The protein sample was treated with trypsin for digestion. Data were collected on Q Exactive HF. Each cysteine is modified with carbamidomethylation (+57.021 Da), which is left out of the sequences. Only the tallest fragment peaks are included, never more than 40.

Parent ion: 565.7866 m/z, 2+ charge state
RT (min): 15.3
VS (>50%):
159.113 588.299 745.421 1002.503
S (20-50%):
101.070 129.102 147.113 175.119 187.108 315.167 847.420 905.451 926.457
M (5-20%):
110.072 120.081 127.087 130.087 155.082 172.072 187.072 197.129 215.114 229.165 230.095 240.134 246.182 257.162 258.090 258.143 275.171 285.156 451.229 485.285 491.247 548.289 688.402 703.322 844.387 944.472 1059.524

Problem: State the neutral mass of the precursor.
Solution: From (m/z − 1.00728) × 2 we get 1129.559 Da.

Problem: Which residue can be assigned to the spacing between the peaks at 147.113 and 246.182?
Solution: Observed difference: 99.069. Matching residue: valine (V). Residue mass: 99.068.

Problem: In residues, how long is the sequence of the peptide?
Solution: Residue count: 13.

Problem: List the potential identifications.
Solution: AGPCGGGGSALVK 99%

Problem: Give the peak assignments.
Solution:
y11	1002.503
y9	745.421
y1-H2O	129.102
y10	905.451
y1	147.113
a2	101.070
y12	1059.524
GGG internal	172.072
y1-NH3	130.087
y8	688.402
y2	246.182
Probable co-eluting peptide: SVQIDPSEQK (2+), giving b2 187.108, y2 275.171, b3 315.167, y4 491.247, y5 588.299, y6 703.322, y8 944.472